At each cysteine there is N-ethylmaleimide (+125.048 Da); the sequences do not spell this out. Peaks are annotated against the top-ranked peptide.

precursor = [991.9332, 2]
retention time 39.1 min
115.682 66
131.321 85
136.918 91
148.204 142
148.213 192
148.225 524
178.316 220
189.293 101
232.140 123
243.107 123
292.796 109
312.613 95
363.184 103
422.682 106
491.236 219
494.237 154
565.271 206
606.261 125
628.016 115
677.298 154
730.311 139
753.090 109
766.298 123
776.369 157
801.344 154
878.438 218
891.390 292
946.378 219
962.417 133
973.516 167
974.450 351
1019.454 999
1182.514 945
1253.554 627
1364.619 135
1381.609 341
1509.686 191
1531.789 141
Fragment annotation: 232.140 y2 +GR | 363.184 y3 +M | 491.236 y4 +Q | 606.261 y5 +D | 677.298 y6 +A | 776.369 y7 +V | 891.390 y8 +D | 1019.454 y10 +GA | 1182.514 y11 +Y | 1253.554 y12 +A | 1381.609 y13 +Q | 1509.686 y14 +Q | 730.311 b8 | 801.344 b9 +A | 243.107 internal GGQ
ID: GSSGGQQQAYGADVADQMGR - near certain, 99%
Chemical formula: C78H123N27O32S; Precursor mass error: -1.5 ppm; Matched intensity: 55%; From protein: BY PROTMAP: gi|472586391|gb|EMS23919.1| bud emergence protein 1 [Rhodosporidium toruloides NP11] gi|647397521|emb|CDR40593.1| RHTO0S05e05248g1_1 [Rhodosporidium toruloides] (FGENESH: predicted gene_6.327, A0A0K3CCR1); Location: 539-558; Measured neutral mass: 1981.852 Da; Order taken from the database: G1-Q6, G11-A12, G19-R20

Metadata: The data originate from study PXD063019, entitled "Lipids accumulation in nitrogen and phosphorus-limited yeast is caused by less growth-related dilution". Organisms in this study: Yarrowia lipolytica and Rhodotorula toruloides. Proteolysis: trypsin. Peptide fragmentation: HCD.